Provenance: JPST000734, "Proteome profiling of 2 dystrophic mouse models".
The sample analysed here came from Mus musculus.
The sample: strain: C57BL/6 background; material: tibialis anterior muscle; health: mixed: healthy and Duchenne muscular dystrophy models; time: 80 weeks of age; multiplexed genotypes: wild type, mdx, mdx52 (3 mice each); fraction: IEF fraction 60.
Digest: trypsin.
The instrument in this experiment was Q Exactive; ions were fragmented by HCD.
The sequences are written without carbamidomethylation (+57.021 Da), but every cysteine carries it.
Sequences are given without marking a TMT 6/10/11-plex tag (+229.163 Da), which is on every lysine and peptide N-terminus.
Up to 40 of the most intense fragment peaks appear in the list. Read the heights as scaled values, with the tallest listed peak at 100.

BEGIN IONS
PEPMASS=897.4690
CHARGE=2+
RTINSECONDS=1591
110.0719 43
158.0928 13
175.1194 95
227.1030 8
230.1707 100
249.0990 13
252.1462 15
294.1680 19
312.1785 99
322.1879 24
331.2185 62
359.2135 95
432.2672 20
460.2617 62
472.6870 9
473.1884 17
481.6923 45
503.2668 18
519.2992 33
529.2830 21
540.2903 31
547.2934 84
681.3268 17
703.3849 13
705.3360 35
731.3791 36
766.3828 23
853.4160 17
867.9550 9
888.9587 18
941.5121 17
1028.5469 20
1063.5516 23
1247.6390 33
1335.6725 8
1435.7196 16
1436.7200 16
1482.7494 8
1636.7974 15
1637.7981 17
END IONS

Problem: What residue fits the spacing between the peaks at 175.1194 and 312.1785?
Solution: Spacing 137.0591 -> histidine (H), residue mass 137.0589.

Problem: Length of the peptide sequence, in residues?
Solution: Residue count: 14.

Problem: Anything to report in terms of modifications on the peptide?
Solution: No, nothing to report.

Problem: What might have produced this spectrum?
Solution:
1) ETSPSPLSPEVEHR (almost certain)

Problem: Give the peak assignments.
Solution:
110.0719	imm. H
158.0928	y1-NH3
175.1194	y1
227.1030	PE internal
230.1707	cleaved tag
294.1680	y2-H2O
312.1785	y2
331.2185	a1
359.2135	b1
432.2672	a2
460.2617	b2
519.2992	a3
529.2830	b3-H2O
540.2903	y4
547.2934	b3
703.3849	a5
731.3791	b5
766.3828	y6
853.4160	y7
888.9587	prec-NH3^2
941.5121	b7
1028.5469	b8
1063.5516	y9
1247.6390	y11
1435.7196	y13
1436.7200	y13+i
1482.7494	b12

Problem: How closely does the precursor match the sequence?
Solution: The m/z should be 897.4652 in theory, so the error is +4.2 ppm.

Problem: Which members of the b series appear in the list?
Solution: b1, b2, b3, b5, b7, b8 and b12.

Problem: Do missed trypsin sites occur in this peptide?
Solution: Zero.

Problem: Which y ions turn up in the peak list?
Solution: y1, y2, y4, y6, y7, y9, y11 and y13.